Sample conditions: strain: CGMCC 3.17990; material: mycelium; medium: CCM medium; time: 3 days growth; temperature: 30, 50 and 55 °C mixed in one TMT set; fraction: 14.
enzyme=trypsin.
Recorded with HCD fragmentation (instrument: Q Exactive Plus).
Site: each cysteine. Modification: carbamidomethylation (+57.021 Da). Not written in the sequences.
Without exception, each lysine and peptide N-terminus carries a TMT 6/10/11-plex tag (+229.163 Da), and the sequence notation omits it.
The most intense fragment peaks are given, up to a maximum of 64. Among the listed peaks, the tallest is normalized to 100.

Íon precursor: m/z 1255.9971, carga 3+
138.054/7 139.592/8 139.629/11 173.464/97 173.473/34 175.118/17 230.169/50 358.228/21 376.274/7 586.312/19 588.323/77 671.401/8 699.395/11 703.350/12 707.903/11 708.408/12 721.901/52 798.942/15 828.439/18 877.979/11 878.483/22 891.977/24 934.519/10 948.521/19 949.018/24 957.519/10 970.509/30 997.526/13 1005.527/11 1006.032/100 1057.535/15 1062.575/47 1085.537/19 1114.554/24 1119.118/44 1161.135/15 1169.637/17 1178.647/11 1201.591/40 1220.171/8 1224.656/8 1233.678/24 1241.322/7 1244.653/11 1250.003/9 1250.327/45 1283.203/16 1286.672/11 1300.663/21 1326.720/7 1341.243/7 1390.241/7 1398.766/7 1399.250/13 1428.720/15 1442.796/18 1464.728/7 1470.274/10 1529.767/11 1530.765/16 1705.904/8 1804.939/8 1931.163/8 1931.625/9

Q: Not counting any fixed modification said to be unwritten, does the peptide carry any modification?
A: The answer is no.

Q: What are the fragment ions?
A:
| m/z | ion |
|---|---|
| 175.118 | y1 |
| 230.169 | cleaved tag |
| 358.228 | b1 |
| 586.312 | b3 |
| 588.323 | y4 |
| 671.401 | a4 |
| 699.395 | b4 |
| 703.350 | y5 |
| 721.901 | b9²⁺ |
| 798.942 | b11²⁺ |
| 828.439 | b5 |
| 891.977 | b12²⁺ |
| 948.521 | b13²⁺ |
| 949.018 | b13²⁺+i |
| 970.509 | y8 |
| 997.526 | b14-NH3²⁺ |
| 1006.032 | b14²⁺ |
| 1057.535 | y9 |
| 1062.575 | b15²⁺ |
| 1085.537 | b8 |
| 1114.554 | y10 |
| 1119.118 | b16²⁺ |
| 1161.135 | b17-NH3²⁺ |
| 1169.637 | b17²⁺ |
| 1201.591 | y11 |
| 1224.656 | b18-H2O²⁺ |
| 1233.678 | b18²⁺ |
| 1250.003 | precursor-H2O³⁺ |
| 1250.327 | precursor-NH3³⁺ |
| 1283.203 | b19²⁺ |
| 1300.663 | y12 |
| 1326.720 | b20²⁺ |
| 1390.241 | b22-NH3²⁺ |
| 1428.720 | y13 |
| 1442.796 | b9 |
| 1529.767 | y14 |
| 1530.765 | y14+i |

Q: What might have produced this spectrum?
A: QNNLEGAEKPGWLDLLTQVSGSPAVDWNLR (confidence 0.99)